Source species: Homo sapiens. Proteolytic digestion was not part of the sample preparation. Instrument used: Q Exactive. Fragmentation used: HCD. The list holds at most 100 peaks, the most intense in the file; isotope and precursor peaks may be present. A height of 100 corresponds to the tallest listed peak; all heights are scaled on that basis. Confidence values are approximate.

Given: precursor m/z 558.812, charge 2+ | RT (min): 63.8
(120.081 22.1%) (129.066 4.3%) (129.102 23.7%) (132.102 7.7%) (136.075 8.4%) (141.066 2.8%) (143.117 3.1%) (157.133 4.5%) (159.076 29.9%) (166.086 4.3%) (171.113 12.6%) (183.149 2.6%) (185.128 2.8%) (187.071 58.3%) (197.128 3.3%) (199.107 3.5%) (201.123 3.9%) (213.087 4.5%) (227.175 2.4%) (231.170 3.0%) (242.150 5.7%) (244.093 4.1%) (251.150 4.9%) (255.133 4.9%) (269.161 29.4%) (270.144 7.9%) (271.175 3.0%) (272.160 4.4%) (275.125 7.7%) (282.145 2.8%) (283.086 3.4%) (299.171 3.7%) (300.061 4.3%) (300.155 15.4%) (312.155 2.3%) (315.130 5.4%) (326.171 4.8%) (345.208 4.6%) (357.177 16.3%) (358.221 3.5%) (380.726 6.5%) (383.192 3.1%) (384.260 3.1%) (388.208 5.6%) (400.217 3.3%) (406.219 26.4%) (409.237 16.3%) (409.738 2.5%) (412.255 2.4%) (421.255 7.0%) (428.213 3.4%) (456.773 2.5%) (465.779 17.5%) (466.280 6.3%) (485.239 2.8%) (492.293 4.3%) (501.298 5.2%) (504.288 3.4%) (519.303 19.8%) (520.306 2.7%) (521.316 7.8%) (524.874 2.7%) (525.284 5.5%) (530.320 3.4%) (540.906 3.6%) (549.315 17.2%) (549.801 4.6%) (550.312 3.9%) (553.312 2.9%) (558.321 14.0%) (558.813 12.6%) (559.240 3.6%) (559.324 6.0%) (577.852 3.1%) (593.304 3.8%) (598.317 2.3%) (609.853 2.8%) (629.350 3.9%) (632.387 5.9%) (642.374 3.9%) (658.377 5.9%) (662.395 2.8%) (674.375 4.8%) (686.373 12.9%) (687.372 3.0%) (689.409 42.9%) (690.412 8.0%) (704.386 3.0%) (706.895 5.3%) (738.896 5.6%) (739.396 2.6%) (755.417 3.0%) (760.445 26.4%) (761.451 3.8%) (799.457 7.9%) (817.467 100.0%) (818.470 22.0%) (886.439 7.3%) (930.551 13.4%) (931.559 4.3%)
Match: DALGAGILHHL, near certain, 99%
Formula: C50H81N15O14 | Calculated monoisotopic mass: 1115.6087 Da | Bonds covered: 10 of 10 | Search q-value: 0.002 | Source protein: Neutral amino acid transporter A (SLC1A4, P43007) | Residues: 467-477 | Taxon: Homo sapiens | Neutral mass: 1115.609 Da | Residues the ladder does not order: none
Fragment matches:
ion	m/z
int(GA)	129.066
y1	132.102
int(LG-CO)	143.117
int(AL-CO)	157.133
a2	159.076
int(LG)	171.113
int(AL)	185.128
b2	187.071
int(IL)	227.175
int(ALG)	242.150
y2-H2O	251.150
y2	269.161
a3	272.160
int(HH)	275.125
b3-H2O	282.145
int(LGAG)	299.171
b3	300.155
y6^2	345.208
b4	357.177
y7^2	380.726
y3-H2O	388.208
a5	400.217
y3	406.219
y8^2	409.237
y8^2 iso1	409.738
int(GILH)	421.255
b5	428.213
y9^2	465.779
y9^2 iso1	466.280
b6	485.239
y10^2	501.298
y4	519.303
y4 iso1	520.306
prec-H2O^2	549.801
prec^2	558.813
b7	598.317
y5	632.387
y6	689.409
y6 iso1	690.412
y7	760.445
y7 iso1	761.451
y8	817.467
y8 iso1	818.470
y9	930.551
y9 iso1	931.559